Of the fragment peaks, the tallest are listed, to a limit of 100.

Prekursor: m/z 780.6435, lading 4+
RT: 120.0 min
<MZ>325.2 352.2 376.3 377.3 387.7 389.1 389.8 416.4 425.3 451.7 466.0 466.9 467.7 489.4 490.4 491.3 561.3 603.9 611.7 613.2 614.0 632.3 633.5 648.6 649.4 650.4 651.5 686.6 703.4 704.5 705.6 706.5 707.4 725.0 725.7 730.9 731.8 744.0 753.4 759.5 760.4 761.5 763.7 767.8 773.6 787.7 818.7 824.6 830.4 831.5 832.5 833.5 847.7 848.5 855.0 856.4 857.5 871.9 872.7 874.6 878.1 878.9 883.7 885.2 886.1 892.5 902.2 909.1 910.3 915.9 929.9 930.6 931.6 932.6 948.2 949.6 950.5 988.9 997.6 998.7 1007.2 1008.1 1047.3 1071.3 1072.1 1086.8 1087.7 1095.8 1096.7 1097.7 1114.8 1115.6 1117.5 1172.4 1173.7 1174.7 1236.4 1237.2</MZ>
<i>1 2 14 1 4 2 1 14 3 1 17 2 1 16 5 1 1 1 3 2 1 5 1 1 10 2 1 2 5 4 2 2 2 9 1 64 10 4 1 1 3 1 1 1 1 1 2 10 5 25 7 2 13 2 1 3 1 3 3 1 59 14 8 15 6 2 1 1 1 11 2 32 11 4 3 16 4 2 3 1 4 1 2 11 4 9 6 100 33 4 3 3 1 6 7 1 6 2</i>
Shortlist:
1) [TMT6plex]-SIMAAAGVPVVEGYHGEDQSDQC[Carbamidomethyl]LK[TMT6plex] | 99%
Chemical formula: C128[13C]8H217N33[15N]2O44S2 | Calculated monoisotopic mass: 3118.5469 Da | Explained intensity: 57% | Bond coverage: 14 of 24 | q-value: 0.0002 | Source protein: Methylcrotonoyl-CoA carboxylase subunit alpha, mitochondrial (MCCC1, Q96RQ3) | Location: 168-192 | Species: Homo sapiens | Measured neutral mass: 3118.545 Da | Stretches of unproven order: S1-A5, P9-V10, V11-H15, D21-Q22
Fragment matches:
376.3	y1
489.4	y2
649.4	y3
997.6	y15++
1095.8	y17++
730.9	y17+++
1173.7	y19++
703.4	b5
831.5	b7
416.4	b7++
930.6	b8
466.0	b8++
856.4	b15++
885.2	b16++
949.6	b17++
1007.2	b18++
1071.3	b19++
1114.8	b20++
760.4	y4-NH3
1086.8	y17-H2O++
847.7	b15-H2O++
377.3	y1 M+1
650.4	y3 M+1
761.5	y4-NH3 M+1
832.5	b7 M+1
931.6	b8 M+1

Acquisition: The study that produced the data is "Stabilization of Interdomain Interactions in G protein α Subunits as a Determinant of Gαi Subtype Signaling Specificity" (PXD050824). In terms of species, the sample is from Homo sapiens. The protein sample was treated with trypsin for digestion. Run on Orbitrap Fusion, fragmented with CID. Low-resolution MS/MS; allow 0.5 m/z on fragment masses.